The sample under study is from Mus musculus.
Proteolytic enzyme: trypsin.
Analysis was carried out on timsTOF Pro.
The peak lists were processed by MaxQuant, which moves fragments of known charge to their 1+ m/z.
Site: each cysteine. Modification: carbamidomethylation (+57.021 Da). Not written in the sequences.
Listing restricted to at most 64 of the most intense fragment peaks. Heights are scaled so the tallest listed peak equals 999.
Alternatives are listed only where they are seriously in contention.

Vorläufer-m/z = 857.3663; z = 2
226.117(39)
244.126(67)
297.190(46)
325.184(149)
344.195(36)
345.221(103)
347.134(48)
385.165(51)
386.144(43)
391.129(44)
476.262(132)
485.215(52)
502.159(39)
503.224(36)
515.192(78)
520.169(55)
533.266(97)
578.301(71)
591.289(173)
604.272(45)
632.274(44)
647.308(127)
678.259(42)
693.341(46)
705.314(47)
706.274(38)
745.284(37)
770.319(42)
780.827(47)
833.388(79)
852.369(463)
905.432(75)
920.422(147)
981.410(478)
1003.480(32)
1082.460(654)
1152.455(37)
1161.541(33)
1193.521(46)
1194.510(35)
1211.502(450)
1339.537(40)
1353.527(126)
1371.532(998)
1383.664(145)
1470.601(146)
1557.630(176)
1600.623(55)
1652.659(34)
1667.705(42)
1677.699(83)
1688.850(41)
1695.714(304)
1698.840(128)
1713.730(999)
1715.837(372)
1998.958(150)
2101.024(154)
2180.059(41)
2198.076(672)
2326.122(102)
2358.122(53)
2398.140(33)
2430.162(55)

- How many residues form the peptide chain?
  Residues: 15.

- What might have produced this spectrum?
  GVSVCETECTDMGLR [0.99]

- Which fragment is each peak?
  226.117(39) b3-H2O
244.126(67) b3
297.190(46) unassigned
325.184(149) b4-H2O
344.195(36) unassigned
345.221(103) y3
347.134(48) unassigned
385.165(51) unassigned
386.144(43) unassigned
391.129(44) int. CET
476.262(132) y4
485.215(52) b5-H2O
502.159(39) unassigned
503.224(36) b5
515.192(78) unassigned
520.169(55) int. CETE
533.266(97) unassigned
578.301(71) unassigned
591.289(173) y5
604.272(45) a6
632.274(44) b6
647.308(127) unassigned
678.259(42) unassigned
693.341(46) unassigned
705.314(47) unassigned
706.274(38) unassigned
745.284(37) unassigned
770.319(42) y13-H2O++
780.827(47) unassigned
833.388(79) unassigned
852.369(463) y7
905.432(75) unassigned
920.422(147) unassigned
981.410(478) y8
1003.480(32) unassigned
1082.460(654) y9
1152.455(37) unassigned
1161.541(33) unassigned
1193.521(46) unassigned
1194.510(35) unassigned
1211.502(450) y10
1339.537(40) unassigned
1353.527(126) y11-H2O
1371.532(998) y11
1383.664(145) unassigned
1470.601(146) y12
1557.630(176) y13
1600.623(55) unassigned
1652.659(34) unassigned
1667.705(42) unassigned
1677.699(83) unassigned
1688.850(41) unassigned
1695.714(304) unassigned
1698.840(128) unassigned
1713.730(999) parent
1715.837(372) unassigned
1998.958(150) unassigned
2101.024(154) unassigned
2180.059(41) unassigned
2198.076(672) unassigned
2326.122(102) unassigned
2358.122(53) unassigned
2398.140(33) unassigned
2430.162(55) unassigned

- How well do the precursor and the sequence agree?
  The m/z should be 857.3657 in theory, so the error is +0.7 ppm.

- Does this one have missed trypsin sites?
  None were missed.